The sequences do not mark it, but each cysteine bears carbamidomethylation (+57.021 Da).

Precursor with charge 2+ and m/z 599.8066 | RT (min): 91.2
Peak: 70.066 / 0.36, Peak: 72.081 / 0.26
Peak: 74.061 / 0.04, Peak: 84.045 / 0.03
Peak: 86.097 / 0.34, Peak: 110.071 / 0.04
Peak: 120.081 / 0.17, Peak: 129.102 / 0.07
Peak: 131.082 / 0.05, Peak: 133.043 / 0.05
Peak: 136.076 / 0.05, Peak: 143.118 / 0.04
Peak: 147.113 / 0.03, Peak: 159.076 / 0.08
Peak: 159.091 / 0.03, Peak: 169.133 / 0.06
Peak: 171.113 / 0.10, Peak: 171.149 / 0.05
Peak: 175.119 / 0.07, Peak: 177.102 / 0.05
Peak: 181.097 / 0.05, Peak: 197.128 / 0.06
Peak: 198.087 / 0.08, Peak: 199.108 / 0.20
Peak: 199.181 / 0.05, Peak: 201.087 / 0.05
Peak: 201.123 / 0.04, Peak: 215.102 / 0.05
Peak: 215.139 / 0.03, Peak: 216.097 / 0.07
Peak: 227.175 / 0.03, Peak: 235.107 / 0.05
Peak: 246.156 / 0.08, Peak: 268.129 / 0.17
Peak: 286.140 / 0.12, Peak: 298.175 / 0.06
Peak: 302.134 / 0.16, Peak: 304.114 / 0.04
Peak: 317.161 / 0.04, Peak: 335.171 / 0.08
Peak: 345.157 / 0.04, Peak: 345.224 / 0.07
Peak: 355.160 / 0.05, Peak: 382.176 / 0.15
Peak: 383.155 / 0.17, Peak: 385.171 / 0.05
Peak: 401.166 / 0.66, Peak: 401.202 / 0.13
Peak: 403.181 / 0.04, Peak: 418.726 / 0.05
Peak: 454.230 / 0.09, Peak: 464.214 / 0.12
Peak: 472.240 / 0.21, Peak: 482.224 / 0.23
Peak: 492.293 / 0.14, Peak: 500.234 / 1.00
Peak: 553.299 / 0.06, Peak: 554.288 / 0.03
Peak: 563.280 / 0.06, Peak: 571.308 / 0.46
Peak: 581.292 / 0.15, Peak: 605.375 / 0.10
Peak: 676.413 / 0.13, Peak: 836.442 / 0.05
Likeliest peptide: GTGFCALFVAR (confident, 99%)
Theoretical neutral mass: 1197.5965 Da
Mass error: +1.8 ppm
Matched intensity: 24%
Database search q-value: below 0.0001
Protein's organism: Cryptococcus neoformans
Residues whose order the peaks leave open: G1-T2
Explained peaks:
- 72.081: imm V
- 74.061: imm T
- 86.097: imm L/I
- 120.081: imm F
- 131.082: a(2)
- 133.043: imm C(cam)
- 159.076: b(2)
- 175.119: y(1)
- 198.087: b(3)-H2O
- 216.097: b(3)
- 246.156: y(2)
- 345.157: b(4)-H2O
- 345.224: y(3)
- 418.726: y(7)²⁺
- 492.293: y(4)
- 605.375: y(5)
- 676.413: y(6)
- 836.442: y(7)

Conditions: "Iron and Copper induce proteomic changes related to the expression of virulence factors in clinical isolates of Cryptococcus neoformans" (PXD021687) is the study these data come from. The biological material was derived from Cryptococcus neoformans VNI. Experimental condition: strain: clinical isolate 2807 (VNI); material: cytoplasmic protein extract of yeast cells; medium: minimal medium. Digestion of the proteins employed trypsin. Data were collected on Q Exactive HF.